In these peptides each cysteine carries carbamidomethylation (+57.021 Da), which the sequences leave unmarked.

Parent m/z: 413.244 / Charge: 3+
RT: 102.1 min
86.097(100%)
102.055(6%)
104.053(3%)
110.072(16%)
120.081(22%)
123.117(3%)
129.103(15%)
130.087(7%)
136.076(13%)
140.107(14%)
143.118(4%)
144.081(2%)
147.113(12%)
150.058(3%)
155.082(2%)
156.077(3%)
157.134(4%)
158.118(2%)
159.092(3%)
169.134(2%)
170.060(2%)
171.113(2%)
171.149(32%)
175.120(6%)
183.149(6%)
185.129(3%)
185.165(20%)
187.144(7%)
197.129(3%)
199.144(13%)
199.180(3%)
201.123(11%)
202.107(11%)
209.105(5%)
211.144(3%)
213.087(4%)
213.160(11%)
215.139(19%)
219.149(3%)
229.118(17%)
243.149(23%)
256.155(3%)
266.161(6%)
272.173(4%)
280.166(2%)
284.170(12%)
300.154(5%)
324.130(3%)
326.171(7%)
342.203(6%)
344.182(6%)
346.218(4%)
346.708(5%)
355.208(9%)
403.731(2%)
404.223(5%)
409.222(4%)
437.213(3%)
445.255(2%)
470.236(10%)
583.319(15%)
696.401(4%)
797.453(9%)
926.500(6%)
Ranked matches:
1) VVLETILDAHK (99%)
Elemental formula: C56H96N14O17
Theoretical neutral mass: 1236.7078 Da
Backbone bonds with an ion: 9 of 10
Protein match: Translation initiation factor eIF2B subunit alpha (ZK1098.4, P34604)
Neutral mass: 1236.710 Da
Residues the ladder does not order: none
Ions assigned:
ion	m/z
imm L/I	86.097
a2	171.149
int VL-CO	185.165
int TI	215.139
int LD	229.118
imm H	110.072
y1-H2O	129.103
y5	583.319
b2	199.144
y2	284.170
y1	147.113
int LD-CO	201.123
int VL	213.160
y4	470.236
y7	797.453
y3	355.208
y1-NH3	130.087
int TI-CO	187.144
int LET-H2O	326.171
imm E	102.055
int LET	344.182
y8	926.500
int VLE	342.203
y2-H2O	266.161
int AH	209.105
int LDA	300.154
y6	696.401
int DAH	324.130
int TI-H2O	197.129
int LDAH	437.213

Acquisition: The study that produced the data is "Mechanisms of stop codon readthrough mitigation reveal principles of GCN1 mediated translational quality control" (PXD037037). Species listed for the study: Caenorhabditis elegans and Homo sapiens. The protease used was trypsin. Run on Q Exactive HF, fragmented with HCD.